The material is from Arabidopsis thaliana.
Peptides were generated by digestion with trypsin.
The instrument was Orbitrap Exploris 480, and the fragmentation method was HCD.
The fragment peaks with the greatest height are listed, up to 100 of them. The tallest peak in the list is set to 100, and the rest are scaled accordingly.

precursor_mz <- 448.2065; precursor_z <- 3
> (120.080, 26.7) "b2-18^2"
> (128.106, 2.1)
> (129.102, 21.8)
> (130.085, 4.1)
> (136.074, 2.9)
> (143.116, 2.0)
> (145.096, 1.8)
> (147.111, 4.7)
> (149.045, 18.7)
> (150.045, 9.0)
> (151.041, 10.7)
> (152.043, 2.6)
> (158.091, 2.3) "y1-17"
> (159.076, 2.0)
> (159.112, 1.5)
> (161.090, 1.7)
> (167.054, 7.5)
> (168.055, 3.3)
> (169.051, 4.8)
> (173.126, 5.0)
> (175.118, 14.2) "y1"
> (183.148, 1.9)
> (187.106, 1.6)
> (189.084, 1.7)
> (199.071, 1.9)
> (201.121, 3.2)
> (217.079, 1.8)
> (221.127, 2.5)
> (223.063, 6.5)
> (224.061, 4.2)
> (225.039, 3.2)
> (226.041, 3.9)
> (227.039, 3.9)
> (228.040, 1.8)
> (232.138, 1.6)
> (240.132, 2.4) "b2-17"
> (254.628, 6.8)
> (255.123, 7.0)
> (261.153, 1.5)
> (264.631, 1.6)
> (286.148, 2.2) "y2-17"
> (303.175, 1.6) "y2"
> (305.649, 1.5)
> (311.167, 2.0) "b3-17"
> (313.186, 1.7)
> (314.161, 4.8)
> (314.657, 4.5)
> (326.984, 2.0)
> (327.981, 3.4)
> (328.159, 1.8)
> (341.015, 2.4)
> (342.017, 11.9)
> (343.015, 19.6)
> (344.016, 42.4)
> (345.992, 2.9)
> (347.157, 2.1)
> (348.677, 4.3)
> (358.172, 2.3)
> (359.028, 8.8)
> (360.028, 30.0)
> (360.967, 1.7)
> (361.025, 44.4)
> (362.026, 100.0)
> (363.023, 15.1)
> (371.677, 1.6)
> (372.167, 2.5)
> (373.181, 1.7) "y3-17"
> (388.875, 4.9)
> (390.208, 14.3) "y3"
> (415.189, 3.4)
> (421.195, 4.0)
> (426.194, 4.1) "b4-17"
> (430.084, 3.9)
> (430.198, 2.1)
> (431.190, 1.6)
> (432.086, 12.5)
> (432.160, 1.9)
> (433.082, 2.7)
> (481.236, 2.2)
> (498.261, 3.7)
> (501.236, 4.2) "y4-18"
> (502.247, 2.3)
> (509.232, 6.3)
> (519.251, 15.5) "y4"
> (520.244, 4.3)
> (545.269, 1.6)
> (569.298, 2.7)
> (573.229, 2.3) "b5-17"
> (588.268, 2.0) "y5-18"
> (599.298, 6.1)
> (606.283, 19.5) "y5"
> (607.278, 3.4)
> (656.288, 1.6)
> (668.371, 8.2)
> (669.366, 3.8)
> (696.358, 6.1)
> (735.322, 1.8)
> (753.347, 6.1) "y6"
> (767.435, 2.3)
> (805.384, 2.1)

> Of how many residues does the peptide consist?
11 amino acid residues.

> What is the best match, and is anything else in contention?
{"QKADM(ox)FSESQR": "99%"}